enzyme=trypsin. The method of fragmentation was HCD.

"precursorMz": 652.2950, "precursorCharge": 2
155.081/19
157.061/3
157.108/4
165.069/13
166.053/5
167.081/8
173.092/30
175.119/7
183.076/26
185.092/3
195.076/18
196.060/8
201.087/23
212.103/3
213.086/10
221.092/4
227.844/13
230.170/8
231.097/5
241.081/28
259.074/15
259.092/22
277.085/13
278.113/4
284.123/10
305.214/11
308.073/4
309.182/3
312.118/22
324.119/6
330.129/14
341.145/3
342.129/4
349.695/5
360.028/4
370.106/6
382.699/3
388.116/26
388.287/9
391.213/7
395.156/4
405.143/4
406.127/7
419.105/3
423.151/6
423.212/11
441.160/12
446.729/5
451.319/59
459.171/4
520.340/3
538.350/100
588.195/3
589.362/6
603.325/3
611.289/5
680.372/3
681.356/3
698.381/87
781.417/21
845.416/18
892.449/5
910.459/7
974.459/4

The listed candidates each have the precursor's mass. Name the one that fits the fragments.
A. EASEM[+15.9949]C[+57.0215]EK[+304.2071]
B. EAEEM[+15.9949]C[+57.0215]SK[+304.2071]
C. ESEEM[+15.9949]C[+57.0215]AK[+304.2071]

B: EAEEM[+15.9949]C[+57.0215]SK[+304.2071]. Matched b and y ions per candidate: 2 for A, 9 for B and 1 for C.

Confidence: 99%
Interpreted peaks: y1 = 451.319; y2 = 538.350; y3 = 698.381; y4 = 845.416; y4^2 = 423.212; y5 = 974.459; b2 = 201.087; b3 = 330.129; b4 = 459.171; y2-H2O = 520.340; y3-H2O = 680.372; y3-NH3 = 681.356; y4-CH4SO = 781.417; y4-CH4SO^2 = 391.213; y5-CH4SO = 910.459; b2-H2O = 183.076; b3-H2O = 312.118; b4-H2O = 441.160; b5-H2O = 588.195; a2 = 173.092; EE-CO internal = 231.097; EE-H2O internal = 241.081; EM[+15.9949]-H2O internal = 259.074; EE internal = 259.092; EM[+15.9949] internal = 277.085; M[+15.9949]C[+57.0215] internal = 308.073; EEM[+15.9949]-H2O internal = 388.116; EEM[+15.9949] internal = 406.127; whole tag = 305.214